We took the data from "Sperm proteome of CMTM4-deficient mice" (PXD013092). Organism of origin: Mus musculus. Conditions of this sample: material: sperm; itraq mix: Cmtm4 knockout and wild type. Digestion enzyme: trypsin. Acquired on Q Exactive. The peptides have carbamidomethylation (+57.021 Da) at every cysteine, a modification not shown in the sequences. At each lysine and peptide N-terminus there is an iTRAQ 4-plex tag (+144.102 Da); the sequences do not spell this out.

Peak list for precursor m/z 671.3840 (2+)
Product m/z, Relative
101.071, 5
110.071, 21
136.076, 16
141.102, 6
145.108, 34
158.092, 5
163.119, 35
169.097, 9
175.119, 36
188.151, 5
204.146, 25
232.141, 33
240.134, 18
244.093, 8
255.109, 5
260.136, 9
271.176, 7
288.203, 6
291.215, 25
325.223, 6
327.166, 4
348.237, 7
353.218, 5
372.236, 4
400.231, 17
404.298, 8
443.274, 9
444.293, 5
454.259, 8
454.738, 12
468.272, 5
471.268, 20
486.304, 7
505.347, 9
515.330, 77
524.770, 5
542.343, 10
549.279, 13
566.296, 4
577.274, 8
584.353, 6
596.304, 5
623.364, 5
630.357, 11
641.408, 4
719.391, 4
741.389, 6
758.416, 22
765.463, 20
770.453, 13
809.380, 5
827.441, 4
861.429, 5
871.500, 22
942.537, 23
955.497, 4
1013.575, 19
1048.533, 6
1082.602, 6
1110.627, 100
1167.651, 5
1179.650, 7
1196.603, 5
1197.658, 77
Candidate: SPAAIQDAGVLR
Probability: 0.99
Other possibilities: nothing close
Monoisotopic mass: 1340.7534 Da
Mass error: +0.0 ppm
Backbone bonds with an ion: 11 of 11
Organism: Mus musculus
Peak labels: 1110.627 y11, 515.330 y5, 175.119 y1, 145.108 tag ion, 232.141 b1, 204.146 a1, 942.537 y9, 871.500 y8, 758.416 y7, 471.268 b4, 1013.575 y10, 240.134 PAA internal, 400.231 b3, 630.357 y6, 169.097 PA internal, 443.274 a4, 244.093 QD internal, 271.176 y2-NH3, 584.353 b5, 288.203 y2, 741.389 y7-NH3, 141.102 PA-CO internal, 353.218 PAAI internal, 444.293 y4, 1167.651 b11, 101.071 immonium Q, 158.092 y1-NH3, 596.304 PAAIQD internal, 372.236 a3, 955.497 b9, 827.441 b7